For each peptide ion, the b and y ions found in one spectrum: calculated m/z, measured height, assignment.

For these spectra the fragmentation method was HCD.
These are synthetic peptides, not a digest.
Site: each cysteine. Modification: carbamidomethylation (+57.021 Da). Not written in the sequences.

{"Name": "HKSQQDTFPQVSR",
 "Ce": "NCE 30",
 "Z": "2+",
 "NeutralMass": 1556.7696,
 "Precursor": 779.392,
 "mzs": [1292.623, 266.161, 710.863, 586.331, 834.447, 1205.591, 724.337, 1077.532, 949.474, 972.453, 733.399, 262.151, 175.119, 353.193, 1420.718, 481.252, 609.310],
 "intensities": [100, 59, 47, 25, 16, 13, 12, 12, 10, 10, 9, 8, 4, 4, 4, 3, 3],
 "ion": ["y11", "b2", "y12²⁺", "y5", "y7", "y10", "b6", "y9", "y8", "b8", "y6", "y2", "y1", "b3", "y12", "b4", "b5"]}

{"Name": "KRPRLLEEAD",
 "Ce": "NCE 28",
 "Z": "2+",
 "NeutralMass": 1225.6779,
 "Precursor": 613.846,
 "mzs": [511.809, 547.327, 942.489, 447.288, 285.203, 549.799, 205.082, 134.045, 382.766, 538.357, 334.124, 689.335],
 "intensities": [100, 98, 72, 56, 46, 46, 22, 20, 10, 8, 4, 4],
 "ion": ["b8²⁺", "b9²⁺", "y8", "b7²⁺", "b2", "y9²⁺", "y2", "y1", "b6²⁺", "b4", "y3", "y6"]}

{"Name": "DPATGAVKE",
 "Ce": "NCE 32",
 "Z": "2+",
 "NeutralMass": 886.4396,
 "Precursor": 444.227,
 "mzs": [276.155, 604.330, 213.087, 675.367, 503.282, 284.124, 386.714, 148.060, 375.224, 513.230, 385.172, 446.261, 612.299, 442.193, 772.420],
 "intensities": [100, 73, 71, 59, 54, 53, 36, 26, 24, 24, 13, 10, 6, 4, 4],
 "ion": ["y2", "y6", "b2", "y7", "y5", "b3", "y8²⁺", "y1", "y3", "b6", "b4", "y4", "b7", "b5", "y8"]}

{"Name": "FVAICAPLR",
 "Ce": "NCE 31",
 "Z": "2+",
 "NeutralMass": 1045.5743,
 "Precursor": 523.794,
 "mzs": [800.445, 616.324, 247.144, 729.408, 318.181, 456.293, 175.119, 385.256, 308.665, 899.513, 288.203, 365.207],
 "intensities": [100, 54, 34, 28, 23, 14, 13, 9, 5, 4, 3, 3],
 "ion": ["y7", "y5", "b2", "y6", "b3", "y4", "y1", "y3", "y5²⁺", "y8", "y2", "y6²⁺"]}